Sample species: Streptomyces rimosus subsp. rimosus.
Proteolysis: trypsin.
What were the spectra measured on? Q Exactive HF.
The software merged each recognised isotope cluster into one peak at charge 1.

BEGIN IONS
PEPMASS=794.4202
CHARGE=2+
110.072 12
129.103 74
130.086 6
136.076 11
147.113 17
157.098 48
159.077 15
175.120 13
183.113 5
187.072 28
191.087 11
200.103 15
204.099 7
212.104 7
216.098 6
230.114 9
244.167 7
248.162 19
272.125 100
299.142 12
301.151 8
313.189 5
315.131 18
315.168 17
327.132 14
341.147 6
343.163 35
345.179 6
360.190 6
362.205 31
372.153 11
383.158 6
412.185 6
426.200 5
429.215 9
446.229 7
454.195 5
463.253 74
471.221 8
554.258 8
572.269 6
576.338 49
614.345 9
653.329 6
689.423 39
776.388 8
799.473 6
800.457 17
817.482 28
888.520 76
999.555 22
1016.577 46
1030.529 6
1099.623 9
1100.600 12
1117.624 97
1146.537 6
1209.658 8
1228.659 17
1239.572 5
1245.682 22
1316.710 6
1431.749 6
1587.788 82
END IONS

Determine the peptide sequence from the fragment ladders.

Neutral precursor mass: 1586.826 Da, from m/z 794.4202 at charge 2+.

The y series goes from the C-terminus, and its starting value is water plus a proton (19.018):
y1 147.113: +128.095 = K
y2 248.162: +101.049 = T
y3 362.205: +114.043 = N
y4 463.253: +101.048 = T
y5 576.338: +113.085 = L/I
y6 689.423: +113.085 = L/I
y7 817.482: +128.059 = Q
y8 888.520: +71.038 = A
y9 1016.577: +128.057 = Q
y10 1117.624: +101.047 = T
y11 1245.682: +128.058 = Q
y12 1316.710: +71.028 = A
y13 1431.749: +115.039 = D
Subtract the last y ion from the whole peptide (MH+): 156.08 = a gap that may be R, or G + V (this step gives no order)

b series | from N-terminus | start H+ (1.007):
b ion 157.098: +156.091 = a gap that may be R, or G + V (this step gives no order)
b ion 272.125: +115.027 = D
b ion 343.163: +71.038 = A
b ion 471.221: +128.058 = Q
b ion 572.269: +101.048 = T

These steps get as far as <156.091>DAQTQAQLLTNTK, leaving the gaps open. Read L as L or I.

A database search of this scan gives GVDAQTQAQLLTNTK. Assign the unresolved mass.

156.091 Da is GV, whose residues add up to 156.090.
Its calculated mass is 1586.826 Da, and the precursor gives 1586.826.

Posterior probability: 0.99
Assignments:
a2+ 129.10
y1-NH3+ 130.09
y1+ 147.11
b2+ 157.10
int(DA-CO) 159.08
int(DA) 187.07
int(AQ) 200.10
int(QT-H2O) 212.10
int(TN) 216.10
int(QT) 230.11
y2+ 248.16
b3+ 272.13
int(AQT) 301.15
int(AQL) 313.19
int(DAQ) 315.13
a4+ 315.17
b4+ 343.16
y3-NH3+ 345.18
y3+ 362.21
y4-NH3+ 446.23
b5-NH3+ 454.20
y4+ 463.25
b5+ 471.22
b6-H2O+ 554.26
b6+ 572.27
y5+ 576.34
y11-H2O++ 614.35
y6+ 689.42
y7-H2O+ 799.47
y7-NH3+ 800.46
y7+ 817.48
y8+ 888.52
y9-NH3+ 999.56
y9+ 1016.58
y10-H2O+ 1099.62
y10-NH3+ 1100.60
y10+ 1117.62
y11-NH3+ 1228.66
y11+ 1245.68
y12+ 1316.71
y13+ 1431.75